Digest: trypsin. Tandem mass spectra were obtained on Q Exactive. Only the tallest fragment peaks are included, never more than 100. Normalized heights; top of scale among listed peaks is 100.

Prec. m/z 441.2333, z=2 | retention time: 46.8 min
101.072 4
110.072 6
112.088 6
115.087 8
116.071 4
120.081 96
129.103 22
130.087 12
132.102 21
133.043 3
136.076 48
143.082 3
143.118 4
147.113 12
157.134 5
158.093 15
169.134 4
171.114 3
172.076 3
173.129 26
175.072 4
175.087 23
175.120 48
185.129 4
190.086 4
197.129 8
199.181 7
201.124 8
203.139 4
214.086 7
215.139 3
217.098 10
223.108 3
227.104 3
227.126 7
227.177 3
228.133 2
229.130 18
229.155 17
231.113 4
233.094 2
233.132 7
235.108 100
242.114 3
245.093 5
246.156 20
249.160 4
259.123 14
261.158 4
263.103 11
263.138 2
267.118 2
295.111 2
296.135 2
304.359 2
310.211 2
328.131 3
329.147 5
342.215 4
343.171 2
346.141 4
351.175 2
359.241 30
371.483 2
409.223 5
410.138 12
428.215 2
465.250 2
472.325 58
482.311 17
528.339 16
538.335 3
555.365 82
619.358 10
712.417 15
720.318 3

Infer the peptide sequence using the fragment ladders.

Charge 2+ and m/z 441.2333 put the neutral mass of the precursor at 880.452 Da.

The y series goes from the C-terminus, and its starting value is water plus a proton (19.018):
y1 175.120: +156.102 = R
y2 246.156: +71.036 = A
y3 359.241: +113.085 = L/I
y4 472.325: +113.084 = L/I
y5 619.358: +147.033 = M(+15.99)
Taking the last y ion from MH+ leaves 262.10 = possibly D + F (order not shown)

Reading from the N-terminal end, the b series starts at a proton (1.007):
b2 263.103: +262.096 = possibly D + F, or M + M (order not shown)
b3 410.138: +147.035 = M(+15.99)

Putting the steps together: [262.096]M[Oxidation]LLAR. This is not a full sequence. Each L may be isoleucine.

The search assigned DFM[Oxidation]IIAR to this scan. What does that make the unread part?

262.096: DF, 262.095 by calculation
Calculated mass 880.448 Da; observed 880.452 Da.

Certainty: 0.98
Interpreted peaks:
112.088 → immonium R-NH3
120.081 → immonium F
157.134 → internal IA-CO
158.093 → y1-NH3
175.120 → y1
185.129 → internal IA
199.181 → internal II-CO
227.177 → internal II
229.130 → y2-NH3
235.108 → a2
245.093 → b2-H2O
246.156 → y2
263.103 → b2
267.118 → internal FM[Oxidation]-CO
295.111 → internal FM[Oxidation]
342.215 → y3-NH3
346.141 → b3-CH4SO
359.241 → y3
410.138 → b3
472.325 → y4
555.365 → y5-CH4SO
619.358 → y5